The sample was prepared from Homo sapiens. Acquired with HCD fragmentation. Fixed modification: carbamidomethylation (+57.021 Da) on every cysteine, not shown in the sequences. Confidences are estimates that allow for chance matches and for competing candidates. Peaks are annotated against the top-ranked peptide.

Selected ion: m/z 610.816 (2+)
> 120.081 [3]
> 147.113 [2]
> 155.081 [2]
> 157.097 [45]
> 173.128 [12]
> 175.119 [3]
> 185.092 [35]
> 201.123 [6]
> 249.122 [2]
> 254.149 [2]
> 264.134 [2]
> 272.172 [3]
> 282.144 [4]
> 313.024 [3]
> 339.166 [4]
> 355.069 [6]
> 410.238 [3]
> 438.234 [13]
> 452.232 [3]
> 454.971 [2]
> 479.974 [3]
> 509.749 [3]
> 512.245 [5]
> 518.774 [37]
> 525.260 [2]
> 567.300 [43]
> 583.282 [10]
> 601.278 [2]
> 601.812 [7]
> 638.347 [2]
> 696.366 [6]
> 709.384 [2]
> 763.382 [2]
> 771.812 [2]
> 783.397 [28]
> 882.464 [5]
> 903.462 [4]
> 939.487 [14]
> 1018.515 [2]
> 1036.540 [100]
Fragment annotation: {"y1": 175.119, "y4": 512.245, "y5": 583.282, "y6": 696.366, "y7": 783.397, "y8": 882.464, "y9": 939.487, "y10": 1036.540, "y10(2+)": 518.774, "y11(2+)": 567.300, "b2": 185.092, "b3": 282.144, "b4": 339.166, "b5": 438.234, "b6": 525.260, "b7": 638.347, "b8": 709.384, "b3-H2O": 264.134, "a2": 157.097, "a3": 254.149, "a5": 410.238, "precursor-H2O(2+)": 601.812, "int PG": 155.081, "int SI-CO": 173.128, "int SI": 201.123}
Matches:
1. SPPGVSIASYSR: confident, 99%
Chemical formula: C53H85N15O18
Theoretical neutral mass: 1219.6197 Da
Protein match: Ly6/PLAUR domain-containing protein 4 (LYPD4, Q6UWN0)
Observed mass: 1219.617 Da
Order taken from the database: S9-S11